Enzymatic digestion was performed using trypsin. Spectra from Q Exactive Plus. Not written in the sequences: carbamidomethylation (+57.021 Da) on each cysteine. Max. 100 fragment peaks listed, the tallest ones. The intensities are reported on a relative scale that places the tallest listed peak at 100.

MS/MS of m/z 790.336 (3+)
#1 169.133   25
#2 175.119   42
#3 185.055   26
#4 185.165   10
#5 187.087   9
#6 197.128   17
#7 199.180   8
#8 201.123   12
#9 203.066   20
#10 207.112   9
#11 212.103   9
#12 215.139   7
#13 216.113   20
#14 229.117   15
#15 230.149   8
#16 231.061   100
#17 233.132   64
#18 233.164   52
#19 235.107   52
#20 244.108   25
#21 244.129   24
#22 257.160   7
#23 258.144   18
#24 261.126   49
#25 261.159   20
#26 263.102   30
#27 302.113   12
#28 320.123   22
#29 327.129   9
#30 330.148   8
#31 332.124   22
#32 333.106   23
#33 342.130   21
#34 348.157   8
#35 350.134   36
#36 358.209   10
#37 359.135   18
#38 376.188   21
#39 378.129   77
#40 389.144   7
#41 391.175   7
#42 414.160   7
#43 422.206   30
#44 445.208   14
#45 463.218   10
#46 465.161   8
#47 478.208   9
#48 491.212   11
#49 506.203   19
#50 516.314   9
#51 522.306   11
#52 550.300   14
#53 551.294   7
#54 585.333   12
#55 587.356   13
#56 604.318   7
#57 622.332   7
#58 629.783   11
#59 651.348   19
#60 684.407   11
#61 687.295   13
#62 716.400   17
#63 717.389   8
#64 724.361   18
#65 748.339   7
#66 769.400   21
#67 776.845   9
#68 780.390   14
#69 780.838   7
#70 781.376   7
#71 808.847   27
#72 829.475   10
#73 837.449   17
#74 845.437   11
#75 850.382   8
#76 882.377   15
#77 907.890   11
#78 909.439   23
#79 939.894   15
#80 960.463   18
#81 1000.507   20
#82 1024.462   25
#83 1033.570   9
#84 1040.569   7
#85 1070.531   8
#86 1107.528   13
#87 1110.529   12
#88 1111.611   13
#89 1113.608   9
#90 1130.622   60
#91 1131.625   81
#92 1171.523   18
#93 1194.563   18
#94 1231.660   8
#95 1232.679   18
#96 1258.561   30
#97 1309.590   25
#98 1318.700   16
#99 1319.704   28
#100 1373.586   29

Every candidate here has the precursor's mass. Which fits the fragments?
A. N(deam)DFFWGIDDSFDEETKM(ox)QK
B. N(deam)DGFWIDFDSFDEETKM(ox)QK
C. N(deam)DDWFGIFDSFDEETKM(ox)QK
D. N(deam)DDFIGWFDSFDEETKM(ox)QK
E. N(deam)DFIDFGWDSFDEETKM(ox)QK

Candidate E, N(deam)DFIDFGWDSFDEETKM(ox)QK. A count of matched b and y ions gives 13 for A, 12 for B, 12 for C, 13 for D and 17 for E.

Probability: 0.95
Fragment matches: 422.206 is y_3; 550.300 is y_4; 651.348 is y_5; 780.390 is y_6; 909.439 is y_7; 1024.462 is y_8; 1171.523 is y_9; 1258.561 is y_10; 629.783 is y_10++; 1373.586 is y_11; 687.295 is y_11++; 808.847 is y_13++; 882.377 is y_14++; 939.894 is y_15++; 231.061 is b_2; 378.129 is b_3; 491.212 is b_4; 257.160 is y_2-H2O; 258.144 is y_2-NH3; 358.209 is y_3-CH4SO; 845.437 is y_7-CH4SO; 960.463 is y_8-CH4SO; 1107.528 is y_9-CH4SO; 1194.563 is y_10-CH4SO; 1309.590 is y_11-CH4SO; 776.845 is y_13-CH4SO++; 850.382 is y_14-CH4SO++; 907.890 is y_15-CH4SO++; 203.066 is a_2; 350.134 is a_3; 463.218 is a_4; 320.123 is int DFG; 359.135 is int GWD; 376.188 is int DFI; 389.144 is int WDS; 391.175 is int FGW; 465.161 is int DSFD; 506.203 is int DFGW